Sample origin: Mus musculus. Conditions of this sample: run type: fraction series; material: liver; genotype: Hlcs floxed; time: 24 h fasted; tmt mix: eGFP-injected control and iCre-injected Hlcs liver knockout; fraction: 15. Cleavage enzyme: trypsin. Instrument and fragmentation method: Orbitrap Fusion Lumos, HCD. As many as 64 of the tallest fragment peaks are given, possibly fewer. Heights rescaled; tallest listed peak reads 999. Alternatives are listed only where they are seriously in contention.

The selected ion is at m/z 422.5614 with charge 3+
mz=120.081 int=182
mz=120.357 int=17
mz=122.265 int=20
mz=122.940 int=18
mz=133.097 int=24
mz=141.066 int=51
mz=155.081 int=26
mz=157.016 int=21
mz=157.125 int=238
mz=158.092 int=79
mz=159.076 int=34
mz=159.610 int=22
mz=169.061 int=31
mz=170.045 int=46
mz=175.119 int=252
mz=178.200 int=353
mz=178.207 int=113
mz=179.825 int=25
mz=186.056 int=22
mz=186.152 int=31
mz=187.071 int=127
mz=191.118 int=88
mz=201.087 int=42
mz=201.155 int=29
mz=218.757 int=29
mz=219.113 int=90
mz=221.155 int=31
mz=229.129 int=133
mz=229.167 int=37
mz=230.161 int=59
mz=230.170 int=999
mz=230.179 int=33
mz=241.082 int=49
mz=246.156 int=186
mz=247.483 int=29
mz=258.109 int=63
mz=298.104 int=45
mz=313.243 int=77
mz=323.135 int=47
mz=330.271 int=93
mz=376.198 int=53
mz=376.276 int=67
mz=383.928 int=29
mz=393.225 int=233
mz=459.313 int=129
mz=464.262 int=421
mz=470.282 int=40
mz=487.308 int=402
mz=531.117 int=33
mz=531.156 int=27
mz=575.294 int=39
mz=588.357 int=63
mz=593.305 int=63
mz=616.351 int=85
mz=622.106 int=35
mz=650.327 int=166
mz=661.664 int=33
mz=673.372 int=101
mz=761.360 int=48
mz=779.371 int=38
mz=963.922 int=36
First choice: K(tmt)EEGEAFAR
Confidence in the match: 98%
Modified residues: a TMT 6/10/11-plex tag on K1; Molecular formula: C52[13C]4H89N14[15N]O18; Bonds covered: 7 of 8; From protein: Ras-related protein Rab-2A (Rab2a, P53994); Position in protein: 131-139; Organism: Mus musculus
Annotated peaks:
mz=120.081 int=182 <Imm-F>
mz=120.357 int=17 <?>
mz=122.265 int=20 <?>
mz=122.940 int=18 <?>
mz=133.097 int=24 <?>
mz=141.066 int=51 <?>
mz=155.081 int=26 <?>
mz=157.016 int=21 <?>
mz=157.125 int=238 <?>
mz=158.092 int=79 <y1-NH3+>
mz=159.076 int=34 <EG-CO internal>
mz=159.610 int=22 <?>
mz=169.061 int=31 <EG-H2O internal>
mz=170.045 int=46 <?>
mz=175.119 int=252 <y1+>
mz=178.200 int=353 <?>
mz=178.207 int=113 <?>
mz=179.825 int=25 <?>
mz=186.056 int=22 <?>
mz=186.152 int=31 <?>
mz=187.071 int=127 <EG internal>
mz=191.118 int=88 <AF-CO internal>
mz=201.087 int=42 <EA internal>
mz=201.155 int=29 <?>
mz=218.757 int=29 <?>
mz=219.113 int=90 <AF internal>
mz=221.155 int=31 <?>
mz=229.129 int=133 <y2-NH3+>
mz=229.167 int=37 <?>
mz=230.161 int=59 <?>
mz=230.170 int=999 <tag ion>
mz=230.179 int=33 <?>
mz=241.082 int=49 <?>
mz=246.156 int=186 <y2+>
mz=247.483 int=29 <?>
mz=258.109 int=63 <GEA internal>
mz=298.104 int=45 <?>
mz=313.243 int=77 <?>
mz=323.135 int=47 <?>
mz=330.271 int=93 <a1+>
mz=376.198 int=53 <y3-NH3+>
mz=376.276 int=67 <?>
mz=383.928 int=29 <?>
mz=393.225 int=233 <y3+>
mz=459.313 int=129 <a2+>
mz=464.262 int=421 <y4+>
mz=470.282 int=40 <b2-NH3+>
mz=487.308 int=402 <b2+>
mz=531.117 int=33 <?>
mz=531.156 int=27 <?>
mz=575.294 int=39 <y5-H2O+>
mz=588.357 int=63 <a3+>
mz=593.305 int=63 <y5+>
mz=616.351 int=85 <b3+>
mz=622.106 int=35 <?>
mz=650.327 int=166 <y6+>
mz=661.664 int=33 <?>
mz=673.372 int=101 <b4+>
mz=761.360 int=48 <y7-H2O+>
mz=779.371 int=38 <y7+>
mz=963.922 int=36 <?>